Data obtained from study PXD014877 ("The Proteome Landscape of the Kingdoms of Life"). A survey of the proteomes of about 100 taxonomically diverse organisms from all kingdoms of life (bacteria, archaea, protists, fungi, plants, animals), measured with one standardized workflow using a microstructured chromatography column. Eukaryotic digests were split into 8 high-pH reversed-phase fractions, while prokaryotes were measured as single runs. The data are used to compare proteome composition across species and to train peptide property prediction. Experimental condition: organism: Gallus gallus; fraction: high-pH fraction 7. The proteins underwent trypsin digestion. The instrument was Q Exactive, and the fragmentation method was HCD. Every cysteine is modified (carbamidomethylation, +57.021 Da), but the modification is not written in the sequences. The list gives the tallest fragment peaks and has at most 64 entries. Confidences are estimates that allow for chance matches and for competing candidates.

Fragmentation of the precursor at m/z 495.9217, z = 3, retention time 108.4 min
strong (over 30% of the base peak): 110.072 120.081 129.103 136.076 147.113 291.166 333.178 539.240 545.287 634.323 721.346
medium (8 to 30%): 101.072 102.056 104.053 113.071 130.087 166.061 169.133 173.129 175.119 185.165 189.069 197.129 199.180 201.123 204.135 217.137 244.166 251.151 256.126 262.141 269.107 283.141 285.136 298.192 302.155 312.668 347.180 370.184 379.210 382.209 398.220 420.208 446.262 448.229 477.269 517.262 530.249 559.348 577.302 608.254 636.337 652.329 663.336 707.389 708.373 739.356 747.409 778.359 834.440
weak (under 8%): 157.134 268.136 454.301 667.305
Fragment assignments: 147.113 is y1, 262.141 is y2, 333.178 is y3, 446.262 is y4, 577.302 is y5, 634.323 is y6, 747.409 is y7, 834.440 is y8, 251.151 is b2, 379.210 is b3, 539.240 is b4, 652.329 is b5, 739.356 is b6, 370.184 is b6(2+), 129.103 is y1-H2O, 130.087 is y1-NH3, 721.346 is b6-H2O, 302.155 is int(IGM), 101.072 is Imm-Q, 104.053 is Imm-M, 110.072 is Imm-H
Ranked matches:
- IHQCISIGMLADK (prob. 99%)
Mods: only the fixed ones; Chemical formula: C63H108N18O19S2; Theoretical neutral mass: 1484.7480 Da; Error: -3.1 ppm; Explained intensity: 45%; Backbone bonds with an ion: 11 of 12; Precursor neutral mass: 1484.743 Da; Stretches of unproven order: I1-H2
Probable second peptide in the scan: HFLFYDGESVSGK, 3+, precursor 495.91. Ions: 204.135 is y2, 285.136 is b2, 291.166 is y3, 398.220 is b3, 477.269 is y5, 545.287 is b4, 663.336 is y7, 778.359 is y8